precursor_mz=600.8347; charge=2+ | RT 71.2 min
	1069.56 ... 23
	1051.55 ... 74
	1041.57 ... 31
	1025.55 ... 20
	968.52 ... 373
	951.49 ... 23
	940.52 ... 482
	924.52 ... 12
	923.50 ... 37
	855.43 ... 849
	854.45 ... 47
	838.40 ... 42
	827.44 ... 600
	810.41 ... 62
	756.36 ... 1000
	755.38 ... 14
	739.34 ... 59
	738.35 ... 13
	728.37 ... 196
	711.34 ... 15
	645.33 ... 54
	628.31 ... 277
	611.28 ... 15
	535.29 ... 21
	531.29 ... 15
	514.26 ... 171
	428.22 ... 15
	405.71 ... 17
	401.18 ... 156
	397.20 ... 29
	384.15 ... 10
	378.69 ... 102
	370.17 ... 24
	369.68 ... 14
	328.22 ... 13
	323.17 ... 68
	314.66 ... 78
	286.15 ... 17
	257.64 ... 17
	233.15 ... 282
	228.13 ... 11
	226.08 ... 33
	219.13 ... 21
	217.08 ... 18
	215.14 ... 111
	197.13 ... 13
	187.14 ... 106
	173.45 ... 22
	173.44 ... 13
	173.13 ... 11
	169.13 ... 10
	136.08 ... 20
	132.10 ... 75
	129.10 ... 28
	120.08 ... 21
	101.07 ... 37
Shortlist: {"REDLNQVITI": "almost certain"}
Modifications: none
Share of listed intensity explained: 87%
Backbone bonds with an ion: 8 of 9
Protein match: Golgin subfamily B member 1 (GOLGB1, Q14789)
Position in protein: 2537-2546
Order not fixed by the main ion series: R1-E2
Ion assignments: {"132.10": "y1", "215.14": "y2-H2O", "228.13": "int(LN)", "233.15": "y2", "286.15": "b2", "314.66": "b5++", "328.22": "y3-H2O", "369.68": "b6-H2O++", "370.17": "b6-NH3++", "378.69": "b6++", "384.15": "b3-NH3", "401.18": "b3", "428.22": "b7++", "514.26": "b4", "535.29": "b9++", "611.28": "b5-NH3", "628.31": "b5", "728.37": "a6", "738.35": "b6-H2O", "739.34": "b6-NH3", "756.36": "b6", "827.44": "a7", "838.40": "b7-NH3", "855.43": "b7", "940.52": "a8", "951.49": "b8-NH3", "968.52": "b8", "1041.57": "a9", "1051.55": "b9-H2O", "1069.56": "b9"}

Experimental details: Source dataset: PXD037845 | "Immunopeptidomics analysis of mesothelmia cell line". The biological source of the sample is Homo sapiens. The peptides went into the measurement without being digested by a protease. Run on Orbitrap Fusion.